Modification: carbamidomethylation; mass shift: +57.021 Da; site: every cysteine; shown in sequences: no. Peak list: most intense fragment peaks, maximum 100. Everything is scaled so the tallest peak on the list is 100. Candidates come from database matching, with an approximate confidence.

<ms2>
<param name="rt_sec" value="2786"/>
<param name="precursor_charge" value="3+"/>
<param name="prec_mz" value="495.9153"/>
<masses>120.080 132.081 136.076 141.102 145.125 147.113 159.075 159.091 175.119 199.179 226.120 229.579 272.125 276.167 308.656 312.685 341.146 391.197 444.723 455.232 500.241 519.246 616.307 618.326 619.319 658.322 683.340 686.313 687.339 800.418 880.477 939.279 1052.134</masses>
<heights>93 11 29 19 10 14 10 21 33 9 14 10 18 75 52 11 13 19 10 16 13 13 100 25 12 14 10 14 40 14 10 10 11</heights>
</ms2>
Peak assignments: 175.119: y1, 276.167: y2, 391.197: y3, 519.246: y4, 616.307: y5, 308.656: y5²⁺, 687.339: y6, 800.418: y7, 686.313: b6, 658.322: a6, 226.120: int PQ, 272.125: int DGV, 341.146: int PQD, 159.091: imm(W)
Peptide matches:
1. LWDDGVIAPQDTR [99%]
Modified residues: none | Elemental formula: C65H100N18O22 | Calculated monoisotopic mass: 1484.7260 Da | Precursor mass error: -1.3 ppm | Stretches of unproven order: L1-V6

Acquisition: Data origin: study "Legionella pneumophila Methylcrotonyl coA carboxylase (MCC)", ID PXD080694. Species in the dataset: Legionella pneumophila subsp. pneumophila and Legionella pneumophila subsp. pneumophila str. Philadelphia 1. Conditions of this sample: strain: Philadelphia 1 (ATCC 33152); extract: StrepXT affinity purification, SDS-PAGE gel band. Proteins were subjected to digestion with trypsin. Tandem mass spectra were obtained on Orbitrap Exploris 240.